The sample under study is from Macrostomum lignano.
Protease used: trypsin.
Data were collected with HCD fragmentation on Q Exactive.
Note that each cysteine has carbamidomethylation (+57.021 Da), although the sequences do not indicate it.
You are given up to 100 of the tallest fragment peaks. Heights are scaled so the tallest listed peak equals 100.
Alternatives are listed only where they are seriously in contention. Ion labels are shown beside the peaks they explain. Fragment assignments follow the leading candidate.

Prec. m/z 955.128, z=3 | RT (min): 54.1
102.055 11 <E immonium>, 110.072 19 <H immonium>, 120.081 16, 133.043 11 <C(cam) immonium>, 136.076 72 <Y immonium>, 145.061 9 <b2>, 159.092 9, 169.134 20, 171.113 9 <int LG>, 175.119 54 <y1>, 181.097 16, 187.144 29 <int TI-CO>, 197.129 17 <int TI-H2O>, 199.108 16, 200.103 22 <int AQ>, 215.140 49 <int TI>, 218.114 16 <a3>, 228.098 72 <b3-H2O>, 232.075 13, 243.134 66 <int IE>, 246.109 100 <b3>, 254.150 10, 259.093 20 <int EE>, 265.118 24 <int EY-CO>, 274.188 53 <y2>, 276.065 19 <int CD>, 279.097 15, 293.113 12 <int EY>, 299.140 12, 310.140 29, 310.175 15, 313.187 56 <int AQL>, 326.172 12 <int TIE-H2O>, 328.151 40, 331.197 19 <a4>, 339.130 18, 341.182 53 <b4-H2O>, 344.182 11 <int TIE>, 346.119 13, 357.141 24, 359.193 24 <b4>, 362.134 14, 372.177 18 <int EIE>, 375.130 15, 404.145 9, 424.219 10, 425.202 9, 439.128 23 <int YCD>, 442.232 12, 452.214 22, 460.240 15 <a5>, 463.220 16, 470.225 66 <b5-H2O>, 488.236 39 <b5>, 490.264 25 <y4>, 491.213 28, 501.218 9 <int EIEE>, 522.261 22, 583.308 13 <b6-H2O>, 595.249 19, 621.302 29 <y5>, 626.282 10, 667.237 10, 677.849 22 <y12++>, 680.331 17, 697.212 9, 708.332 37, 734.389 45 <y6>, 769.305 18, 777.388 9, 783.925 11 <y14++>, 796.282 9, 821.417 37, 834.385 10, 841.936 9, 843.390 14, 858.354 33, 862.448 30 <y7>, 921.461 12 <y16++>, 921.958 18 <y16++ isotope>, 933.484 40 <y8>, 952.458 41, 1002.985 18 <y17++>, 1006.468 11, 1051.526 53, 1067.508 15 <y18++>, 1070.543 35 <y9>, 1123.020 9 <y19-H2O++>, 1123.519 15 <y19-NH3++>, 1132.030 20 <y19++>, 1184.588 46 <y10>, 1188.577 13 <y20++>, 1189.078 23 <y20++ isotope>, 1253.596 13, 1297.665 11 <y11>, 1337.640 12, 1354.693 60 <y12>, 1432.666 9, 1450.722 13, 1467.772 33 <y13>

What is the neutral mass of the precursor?
Multiplying (m/z − 1.00728) by 3 gives a neutral mass of 2862.362 Da.

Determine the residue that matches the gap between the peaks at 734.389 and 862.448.
The difference is 128.059, which corresponds to glutamine (Q), residue mass 128.059.

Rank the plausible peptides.
SGTIEIEEYCDVLGLNHAQLMSEVR
Reliability: almost certain, 99%

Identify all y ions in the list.
y1, y2, y4, y5, y6, y7, y8, y9, y10, y11, y12, y13, y14, y16, y17, y18, y19 and y20.